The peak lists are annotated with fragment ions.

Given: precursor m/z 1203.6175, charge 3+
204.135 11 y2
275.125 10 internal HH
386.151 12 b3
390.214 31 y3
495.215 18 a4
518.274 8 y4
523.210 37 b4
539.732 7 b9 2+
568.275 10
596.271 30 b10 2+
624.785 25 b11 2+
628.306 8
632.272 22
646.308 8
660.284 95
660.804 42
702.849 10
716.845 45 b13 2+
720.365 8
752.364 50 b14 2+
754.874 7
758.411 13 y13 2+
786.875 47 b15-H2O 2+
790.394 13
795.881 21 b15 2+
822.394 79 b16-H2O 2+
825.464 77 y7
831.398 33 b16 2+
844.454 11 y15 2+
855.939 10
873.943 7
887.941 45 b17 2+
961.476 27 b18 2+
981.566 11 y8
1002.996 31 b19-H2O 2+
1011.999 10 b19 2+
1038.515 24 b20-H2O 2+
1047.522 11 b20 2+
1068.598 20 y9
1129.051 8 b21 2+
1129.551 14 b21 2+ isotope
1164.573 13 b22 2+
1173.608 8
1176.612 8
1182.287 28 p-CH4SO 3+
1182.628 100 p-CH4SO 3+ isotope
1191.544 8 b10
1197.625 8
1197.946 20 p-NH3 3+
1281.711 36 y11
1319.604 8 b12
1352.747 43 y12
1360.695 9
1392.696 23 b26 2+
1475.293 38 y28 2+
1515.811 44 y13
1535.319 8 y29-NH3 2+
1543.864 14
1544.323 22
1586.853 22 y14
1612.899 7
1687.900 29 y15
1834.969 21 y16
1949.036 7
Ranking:
1) M(+15.99)THHHPTGYLGALASALFTAYAVNSRPPLQWGK - 0.99
Formula: C165H246N46O44S
Share of listed intensity explained: 79%
Bonds covered: 23 of 32
Species: Homo sapiens
Order not fixed by the main ion series: M1-H3, P6-Y9, V23-N24, P27-L29, G32-K33

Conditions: The sample derives from Homo sapiens. Proteins were subjected to digestion with trypsin. The data were collected using HCD fragmentation.